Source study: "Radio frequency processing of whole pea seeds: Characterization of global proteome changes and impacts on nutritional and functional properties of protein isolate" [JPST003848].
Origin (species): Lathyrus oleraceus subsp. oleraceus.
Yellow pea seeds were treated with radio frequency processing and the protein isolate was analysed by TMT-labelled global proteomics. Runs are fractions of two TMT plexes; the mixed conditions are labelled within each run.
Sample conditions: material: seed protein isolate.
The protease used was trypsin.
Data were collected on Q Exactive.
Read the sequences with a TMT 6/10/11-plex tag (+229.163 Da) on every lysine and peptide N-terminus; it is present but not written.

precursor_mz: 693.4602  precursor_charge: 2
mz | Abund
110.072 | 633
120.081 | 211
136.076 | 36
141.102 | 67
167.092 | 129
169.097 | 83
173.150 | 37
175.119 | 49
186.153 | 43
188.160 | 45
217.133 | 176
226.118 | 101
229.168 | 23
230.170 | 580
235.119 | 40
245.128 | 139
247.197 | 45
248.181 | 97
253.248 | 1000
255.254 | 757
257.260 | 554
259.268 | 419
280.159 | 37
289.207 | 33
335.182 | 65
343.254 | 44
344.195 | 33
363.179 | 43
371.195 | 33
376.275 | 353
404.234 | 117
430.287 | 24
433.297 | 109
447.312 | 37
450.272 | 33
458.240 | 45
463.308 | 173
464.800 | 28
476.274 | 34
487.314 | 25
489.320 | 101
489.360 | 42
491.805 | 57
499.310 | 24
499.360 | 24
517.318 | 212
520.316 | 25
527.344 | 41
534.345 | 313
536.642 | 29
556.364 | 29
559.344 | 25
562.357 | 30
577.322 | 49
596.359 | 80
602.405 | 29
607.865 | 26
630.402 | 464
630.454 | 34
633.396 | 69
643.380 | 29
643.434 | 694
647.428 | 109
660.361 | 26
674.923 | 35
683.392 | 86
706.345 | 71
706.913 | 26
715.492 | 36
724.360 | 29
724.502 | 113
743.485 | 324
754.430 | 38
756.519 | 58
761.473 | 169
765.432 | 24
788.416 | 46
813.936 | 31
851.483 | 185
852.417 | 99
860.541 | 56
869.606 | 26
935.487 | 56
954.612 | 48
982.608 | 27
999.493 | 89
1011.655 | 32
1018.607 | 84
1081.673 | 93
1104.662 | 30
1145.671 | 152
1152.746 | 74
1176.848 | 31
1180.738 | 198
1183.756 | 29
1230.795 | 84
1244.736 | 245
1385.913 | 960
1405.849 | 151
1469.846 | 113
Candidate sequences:
1. SSILIPGIK (0.99)
PTMs: only the fixed ones; Intensity explained: 31%; Bond coverage: 6 of 8; Taxon: Pisum sativum
Identified fragments: 1385.913 = parent | 643.434 = y4 | 230.170 = cleaved tag | 630.402 = b4 | 376.275 = y1 | 743.485 = b5 | 517.318 = b3 | 404.234 = b2 | 489.320 = a3 | 756.519 = y5 | 489.360 = y2 | 715.492 = a5 | 289.207 = a1 | 602.405 = a4 | 869.606 = y6 | 499.310 = b3-H2O